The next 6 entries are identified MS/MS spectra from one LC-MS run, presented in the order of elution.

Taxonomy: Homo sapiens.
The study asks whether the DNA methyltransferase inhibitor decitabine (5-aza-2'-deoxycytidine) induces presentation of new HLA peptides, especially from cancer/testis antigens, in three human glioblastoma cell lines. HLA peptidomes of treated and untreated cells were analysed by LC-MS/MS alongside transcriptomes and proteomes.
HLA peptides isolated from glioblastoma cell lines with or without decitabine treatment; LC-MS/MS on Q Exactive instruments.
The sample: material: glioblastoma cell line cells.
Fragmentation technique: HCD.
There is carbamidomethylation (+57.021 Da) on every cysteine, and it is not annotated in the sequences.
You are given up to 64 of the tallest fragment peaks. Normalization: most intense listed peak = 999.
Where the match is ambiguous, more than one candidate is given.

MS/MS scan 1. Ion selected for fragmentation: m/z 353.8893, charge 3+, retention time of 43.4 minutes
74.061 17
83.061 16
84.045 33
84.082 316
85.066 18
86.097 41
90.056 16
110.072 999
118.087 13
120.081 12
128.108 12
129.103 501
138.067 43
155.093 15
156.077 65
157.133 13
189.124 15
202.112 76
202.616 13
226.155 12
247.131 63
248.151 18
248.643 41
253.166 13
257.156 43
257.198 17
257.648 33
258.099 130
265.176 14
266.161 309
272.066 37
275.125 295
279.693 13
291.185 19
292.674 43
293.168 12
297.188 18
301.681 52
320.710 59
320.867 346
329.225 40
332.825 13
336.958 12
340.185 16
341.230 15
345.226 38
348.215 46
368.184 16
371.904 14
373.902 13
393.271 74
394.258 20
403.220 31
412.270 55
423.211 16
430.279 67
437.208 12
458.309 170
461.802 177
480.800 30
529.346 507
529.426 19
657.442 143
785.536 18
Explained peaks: {"118.087": "y1 +V", "189.124": "y2 +A", "345.226": "y3 +R", "458.309": "y4 +L", "529.346": "y5 +A", "265.176": "y5++", "657.442": "y6 +K", "329.225": "y6++", "785.536": "y7 +K", "393.271": "y7++", "461.802": "y8++ +H", "275.125": "b2 +HH", "138.067": "b2++", "403.220": "b3 +K", "202.112": "b3++", "266.161": "b4++ +K", "301.681": "b5++ +A", "320.710": "y6-NH3++", "257.156": "b4-H2O++", "257.648": "b4-NH3++", "292.674": "b5-H2O++", "293.168": "b5-NH3++", "247.131": "a2", "348.215": "prec-NH3+++", "257.198": "KK internal", "341.230": "ALR internal", "394.258": "HKK internal", "412.270": "ALRA internal", "84.082": "Imm-K-NH3", "86.097": "Imm-L/I", "110.072": "Imm-H", "202.616": "b3++ isotope"}
Candidate peptides: {"HHKKALRAV": "99%"}
From protein: Ribosome biogenesis protein BOP1 (BOP1, Q14137) | Precursor neutral mass: 1058.646 Da

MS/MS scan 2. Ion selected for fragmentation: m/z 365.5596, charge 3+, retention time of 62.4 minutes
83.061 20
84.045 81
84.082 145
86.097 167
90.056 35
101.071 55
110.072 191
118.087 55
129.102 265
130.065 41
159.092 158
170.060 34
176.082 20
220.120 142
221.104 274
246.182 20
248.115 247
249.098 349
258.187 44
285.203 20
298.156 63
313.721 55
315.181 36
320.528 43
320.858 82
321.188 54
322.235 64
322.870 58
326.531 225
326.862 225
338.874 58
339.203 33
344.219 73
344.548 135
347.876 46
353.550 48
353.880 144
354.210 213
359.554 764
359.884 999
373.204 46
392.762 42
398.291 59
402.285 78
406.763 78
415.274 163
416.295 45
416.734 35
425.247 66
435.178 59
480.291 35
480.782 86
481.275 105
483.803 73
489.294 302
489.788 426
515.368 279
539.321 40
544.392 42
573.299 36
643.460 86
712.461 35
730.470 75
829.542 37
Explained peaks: {"118.087": "y1 +V", "246.182": "y2 +K", "402.285": "y3 +R", "515.368": "y4 +L", "258.187": "y4++", "643.460": "y5 +K", "322.235": "y5++", "829.542": "y6 +W", "415.274": "y6++", "483.803": "y7++ +H", "322.870": "y7+++", "425.247": "b6++", "489.294": "b7++ +K", "313.721": "y5-NH3++", "406.763": "y6-NH3++", "248.115": "b2-H2O", "249.098": "b2-NH3", "435.178": "b3-NH3", "416.734": "b6-NH3++", "480.291": "b7-H2O++", "480.782": "b7-NH3++", "101.071": "a1", "359.554": "prec-H2O+++", "359.884": "prec-NH3+++", "285.203": "RK internal", "315.181": "WK internal", "398.291": "KLR internal", "84.045": "Imm-Q-NH3", "84.082": "Imm-K-NH3", "86.097": "Imm-L/I", "110.072": "Imm-H", "159.092": "Imm-W"}
Candidate peptides: {"QHWKLRKV": "99%"}
From protein: Mediator of RNA polymerase II transcription subunit 17 (MED17, Q9NVC6) | Precursor neutral mass: 1093.657 Da

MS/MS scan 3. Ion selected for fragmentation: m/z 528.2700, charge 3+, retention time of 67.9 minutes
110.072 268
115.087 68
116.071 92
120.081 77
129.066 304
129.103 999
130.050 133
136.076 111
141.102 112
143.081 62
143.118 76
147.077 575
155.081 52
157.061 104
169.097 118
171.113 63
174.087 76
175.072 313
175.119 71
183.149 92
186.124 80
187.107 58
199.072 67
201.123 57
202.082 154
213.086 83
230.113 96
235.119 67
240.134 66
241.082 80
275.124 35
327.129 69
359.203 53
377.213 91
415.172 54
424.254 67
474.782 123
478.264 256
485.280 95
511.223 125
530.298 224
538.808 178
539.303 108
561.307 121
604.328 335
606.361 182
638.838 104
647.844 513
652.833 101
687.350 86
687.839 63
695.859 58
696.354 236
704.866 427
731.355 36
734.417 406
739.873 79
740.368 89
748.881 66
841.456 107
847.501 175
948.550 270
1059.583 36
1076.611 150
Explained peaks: {"175.119": "y1 +R", "377.213": "y3 +TT", "478.264": "y4 +T", "606.361": "y5 +K", "734.417": "y6 +Q", "847.501": "y7 +I", "424.254": "y7++", "948.550": "y8 +T", "474.782": "y8++", "1076.611": "y9 +Q", "538.808": "y9++", "604.328": "y10++ +M", "647.844": "y11++ +S", "704.866": "y12++ +N", "175.072": "b2 +SS", "359.203": "y3-H2O", "1059.583": "y9-NH3", "530.298": "y9-NH3++", "638.838": "y11-H2O++", "695.859": "y12-H2O++", "696.354": "y12-NH3++", "739.873": "y13-NH3++", "157.061": "b2-H2O", "147.077": "a2", "174.087": "SN-CO internal", "202.082": "SN internal", "230.113": "QT internal"}
Candidate peptides: {"SSNSMQTIQKTTTR": "99%"}
From protein: Keratin, type I cytoskeletal 18 (KRT18, P05783) | Precursor neutral mass: 1581.788 Da

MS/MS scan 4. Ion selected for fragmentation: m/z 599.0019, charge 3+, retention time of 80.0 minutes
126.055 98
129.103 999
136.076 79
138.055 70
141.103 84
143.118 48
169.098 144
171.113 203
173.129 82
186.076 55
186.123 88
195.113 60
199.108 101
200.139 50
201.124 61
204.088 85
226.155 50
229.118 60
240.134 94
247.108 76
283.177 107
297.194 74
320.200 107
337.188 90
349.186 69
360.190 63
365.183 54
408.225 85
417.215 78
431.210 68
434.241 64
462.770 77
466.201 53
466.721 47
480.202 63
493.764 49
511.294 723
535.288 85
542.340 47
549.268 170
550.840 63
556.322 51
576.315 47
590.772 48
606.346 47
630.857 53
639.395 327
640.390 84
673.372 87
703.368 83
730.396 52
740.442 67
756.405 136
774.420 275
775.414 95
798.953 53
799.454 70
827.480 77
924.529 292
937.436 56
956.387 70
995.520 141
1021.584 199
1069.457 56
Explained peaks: {"542.340": "y5", "639.395": "y6 +P", "320.200": "y6++", "740.442": "y7 +T", "827.480": "y8 +S", "924.529": "y9 +P", "462.770": "y9++", "1021.584": "y10 +P", "511.294": "y10++", "630.857": "y13++ +PAA", "798.953": "y17++", "199.108": "b2 +TP", "535.288": "b6", "703.368": "b8 +PA", "774.420": "b9 +A", "349.186": "b4-H2O", "756.405": "b9-H2O", "171.113": "a2", "141.103": "PA-CO internal", "169.098": "PA internal", "195.113": "PP internal", "226.155": "PK internal", "240.134": "APA internal", "297.194": "APK internal", "337.188": "PAPA internal", "408.225": "PAPAA internal", "434.241": "PPAPA internal", "799.454": "y17++ isotope"}
Candidate peptides: {"TPPAPAPAAPPSTPAAPKR": "99%"}
From protein: Reticulon-4 (RTN4, Q9NQC3) | Precursor neutral mass: 1793.984 Da

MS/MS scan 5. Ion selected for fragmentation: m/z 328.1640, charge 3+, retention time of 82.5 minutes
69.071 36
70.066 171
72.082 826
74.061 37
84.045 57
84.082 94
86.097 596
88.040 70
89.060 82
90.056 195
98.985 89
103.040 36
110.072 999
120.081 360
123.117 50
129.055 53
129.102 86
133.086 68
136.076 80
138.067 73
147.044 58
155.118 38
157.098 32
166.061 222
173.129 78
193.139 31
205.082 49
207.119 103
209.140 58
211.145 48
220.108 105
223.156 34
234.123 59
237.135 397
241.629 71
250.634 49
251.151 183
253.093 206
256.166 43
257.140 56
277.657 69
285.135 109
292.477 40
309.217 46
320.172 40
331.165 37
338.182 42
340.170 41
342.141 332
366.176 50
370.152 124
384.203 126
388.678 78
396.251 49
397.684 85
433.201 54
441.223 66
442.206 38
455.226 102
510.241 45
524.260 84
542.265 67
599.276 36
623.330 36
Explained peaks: {"90.056": "y1 +A", "205.082": "y2 +D", "342.141": "y3 +H", "455.226": "y4 +I", "599.276": "y6 +GS", "442.206": "y8++ +HF", "237.135": "b2 +VH", "384.203": "b3 +F", "441.223": "b4 +G", "433.201": "y8-H2O++", "510.241": "b5-H2O", "623.330": "b6-H2O", "209.140": "a2", "223.156": "IH-CO internal", "251.151": "IH internal", "253.093": "HD internal", "257.140": "HF-CO internal", "285.135": "HF internal", "320.172": "SIH-H2O internal", "338.182": "SIH internal", "366.176": "IHD internal", "72.082": "Imm-V", "86.097": "Imm-L/I", "88.040": "Imm-D", "110.072": "Imm-H", "120.081": "Imm-F"}
Candidate peptides: {"VHFGSIHDA": "99%"}
From protein: Ankyrin repeat domain-containing protein 42 (ANKRD42, Q8N9B4) | Precursor neutral mass: 981.470 Da

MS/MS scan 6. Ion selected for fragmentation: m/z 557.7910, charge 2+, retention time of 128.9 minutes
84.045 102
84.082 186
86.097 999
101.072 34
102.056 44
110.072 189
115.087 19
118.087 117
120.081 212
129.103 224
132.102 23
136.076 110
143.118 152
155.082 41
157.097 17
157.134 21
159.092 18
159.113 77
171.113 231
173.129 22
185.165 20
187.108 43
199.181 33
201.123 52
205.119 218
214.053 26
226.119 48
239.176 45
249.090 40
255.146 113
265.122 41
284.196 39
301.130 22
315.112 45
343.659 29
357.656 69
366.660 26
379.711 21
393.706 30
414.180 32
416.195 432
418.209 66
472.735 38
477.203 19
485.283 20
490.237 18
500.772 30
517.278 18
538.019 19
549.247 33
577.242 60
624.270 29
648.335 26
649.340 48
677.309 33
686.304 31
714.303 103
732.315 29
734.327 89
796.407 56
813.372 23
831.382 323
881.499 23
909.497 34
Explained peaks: {"118.087": "y1 +V", "255.146": "y2 +H", "418.209": "y3 +Y", "517.278": "y4 +V", "677.309": "y5 +C", "734.327": "y6 +G", "831.382": "y7 +P", "416.195": "y7++", "472.735": "y8++ +L", "171.113": "b2 +GL", "284.196": "b3 +L", "143.118": "a2", "155.082": "PG internal", "301.130": "YH internal", "315.112": "PGC internal", "414.180": "PGCV internal", "577.242": "PGCVY internal", "714.303": "PGCVYH internal", "86.097": "Imm-L/I", "110.072": "Imm-H", "136.076": "Imm-Y"}
Candidate peptides: {"GLLPGCVYHV": "99%"}
Precursor neutral mass: 1113.567 Da